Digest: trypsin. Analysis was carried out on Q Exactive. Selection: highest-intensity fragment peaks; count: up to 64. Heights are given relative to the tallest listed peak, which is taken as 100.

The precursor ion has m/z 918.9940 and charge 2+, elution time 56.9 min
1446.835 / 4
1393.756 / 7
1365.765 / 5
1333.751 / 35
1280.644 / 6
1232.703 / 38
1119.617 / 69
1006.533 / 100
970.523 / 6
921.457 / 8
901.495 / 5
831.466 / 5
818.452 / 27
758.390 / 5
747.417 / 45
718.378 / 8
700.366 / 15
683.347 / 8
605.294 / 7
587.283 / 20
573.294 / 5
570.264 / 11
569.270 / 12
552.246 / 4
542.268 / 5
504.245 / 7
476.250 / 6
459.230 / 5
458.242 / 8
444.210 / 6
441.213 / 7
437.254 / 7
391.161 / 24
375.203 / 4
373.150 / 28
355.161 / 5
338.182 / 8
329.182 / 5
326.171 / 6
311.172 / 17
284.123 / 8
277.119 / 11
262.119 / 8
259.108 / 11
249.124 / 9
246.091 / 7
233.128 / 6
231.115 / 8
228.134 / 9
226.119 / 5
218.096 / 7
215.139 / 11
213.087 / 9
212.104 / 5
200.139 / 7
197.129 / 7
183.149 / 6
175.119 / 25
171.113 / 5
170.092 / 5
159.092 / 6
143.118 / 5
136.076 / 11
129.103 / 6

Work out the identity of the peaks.
175.12 (y1), 338.18 (y2), 437.25 (y3), 747.42 (y6), 818.45 (y7), 1006.53 (y9), 1119.62 (y10), 1232.70 (y11), 1333.75 (y12), 1446.84 (y13), 277.12 (b2), 391.16 (b3), 504.25 (b4), 605.29 (b5), 718.38 (b6), 831.47 (b7), 901.50 (y8-H2O), 259.11 (b2-H2O), 373.15 (b3-H2O), 587.28 (b5-H2O), 700.37 (b6-H2O), 249.12 (a2), 476.25 (a4), 197.13 (int(LT-H2O)), 200.14 (int(NL-CO)), 212.10 (int(PN)), 215.14 (int(LT)), 228.13 (int(NL)), 262.12 (int(FN)), 311.17 (int(PNV)), 329.18 (int(NLT)), 375.20 (int(FNL)), 136.08 (immonium Y)

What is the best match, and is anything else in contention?
EFNLTLISTAPNVVYR, 0.99

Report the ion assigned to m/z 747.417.
The annotation at m/z 747.417 is y6, which stands for the last 6 residues (PNVVYR), charge 1+.

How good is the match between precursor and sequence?
Computed m/z 918.9964, giving -2.6 ppm error.

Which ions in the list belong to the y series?
y1, y2, y3, y6, y7, y9, y10, y11, y12 and y13.

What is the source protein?
Elongation factor 4 (lepA, Q0RP81), residues 370 to 385.